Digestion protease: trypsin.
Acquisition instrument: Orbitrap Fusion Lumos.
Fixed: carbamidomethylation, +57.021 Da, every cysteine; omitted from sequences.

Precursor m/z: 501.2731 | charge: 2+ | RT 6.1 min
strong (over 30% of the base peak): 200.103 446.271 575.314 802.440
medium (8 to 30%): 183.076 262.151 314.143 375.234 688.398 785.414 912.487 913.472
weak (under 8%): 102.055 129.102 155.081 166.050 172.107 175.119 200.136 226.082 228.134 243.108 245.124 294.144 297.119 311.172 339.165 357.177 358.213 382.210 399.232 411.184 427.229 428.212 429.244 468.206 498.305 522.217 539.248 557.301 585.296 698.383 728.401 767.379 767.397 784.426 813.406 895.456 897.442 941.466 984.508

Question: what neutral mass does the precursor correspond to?
1000.532 Da, where the mass equals 2 times (m/z − 1.00728).

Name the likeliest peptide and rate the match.
1. AQNLEAISR [99%]

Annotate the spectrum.
175.12 = y1 | 262.15 = y2 | 375.23 = y3 | 446.27 = y4 | 575.31 = y5 | 688.40 = y6 | 802.44 = y7 | 200.10 = b2 | 314.14 = b3 | 427.23 = b4 | 245.12 = y2-NH3 | 429.24 = y4-NH3 | 557.30 = y5-H2O | 784.43 = y7-H2O | 785.41 = y7-NH3 | 912.49 = y8-H2O | 913.47 = y8-NH3 | 183.08 = b2-NH3 | 297.12 = b3-NH3 | 539.25 = b5-NH3 | 172.11 = a2 | 399.23 = a4 | 228.13 = int(NL) | 243.11 = int(QN) | 339.17 = int(NLE-H2O) | 357.18 = int(NLE) | 428.21 = int(NLEA) | 102.06 = immonium E

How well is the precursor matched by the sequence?
Calculation gives m/z 501.2724, hence an error of +1.5 ppm.

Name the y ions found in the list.
y1, y2, y3, y4, y5, y6 and y7.

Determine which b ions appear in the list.
b2, b3 and b4.

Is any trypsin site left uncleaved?
Missed cleavages: none.